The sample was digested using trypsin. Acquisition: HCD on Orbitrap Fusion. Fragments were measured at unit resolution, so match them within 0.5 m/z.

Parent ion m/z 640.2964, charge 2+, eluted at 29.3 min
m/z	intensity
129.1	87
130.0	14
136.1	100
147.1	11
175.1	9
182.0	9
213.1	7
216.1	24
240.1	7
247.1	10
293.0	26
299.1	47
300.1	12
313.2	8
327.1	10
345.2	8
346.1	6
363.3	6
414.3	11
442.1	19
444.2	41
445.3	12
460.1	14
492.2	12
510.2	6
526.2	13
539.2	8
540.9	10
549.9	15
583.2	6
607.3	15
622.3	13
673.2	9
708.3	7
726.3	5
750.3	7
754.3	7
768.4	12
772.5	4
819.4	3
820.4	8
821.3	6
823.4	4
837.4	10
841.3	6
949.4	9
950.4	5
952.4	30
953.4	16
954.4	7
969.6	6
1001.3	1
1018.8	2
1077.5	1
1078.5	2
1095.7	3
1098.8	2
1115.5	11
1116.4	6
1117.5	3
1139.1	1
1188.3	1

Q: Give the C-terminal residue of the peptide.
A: Tyrosine [Y].

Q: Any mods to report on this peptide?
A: No, nothing to report.

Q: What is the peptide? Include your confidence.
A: DSKEFFSKEY (prob. 99%)

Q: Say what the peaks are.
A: 136.1 (imm(Y)), 175.1 (a2), 182.0 (y1), 293.0 (y2-H2O), 313.2 (b3-H2O), 442.1 (b4-H2O), 460.1 (b4), 526.2 (y4), 539.2 (y8²⁺), 549.9 (b9²⁺), 607.3 (b5), 673.2 (y5), 726.3 (a6), 754.3 (b6), 820.4 (y6), 823.4 (b7-H2O), 841.3 (b7), 949.4 (y7), 950.4 (y7 iso1), 952.4 (b8-NH3), 953.4 (b8-NH3 iso1), 969.6 (b8), 1077.5 (y8)

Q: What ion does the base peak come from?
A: Peak at m/z 136.1, assigned imm(Y): the immonium ion of tyrosine.

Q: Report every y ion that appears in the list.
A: y1, y4, y5, y6, y7 and y8.

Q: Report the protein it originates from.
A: Peroxiredoxin-2 (prdx2.L, Q6ING3), residues 193 to 202 (other genes whose proteins hold it: 1).

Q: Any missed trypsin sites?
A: Yes; the enzyme missed 2, after K3 and K8.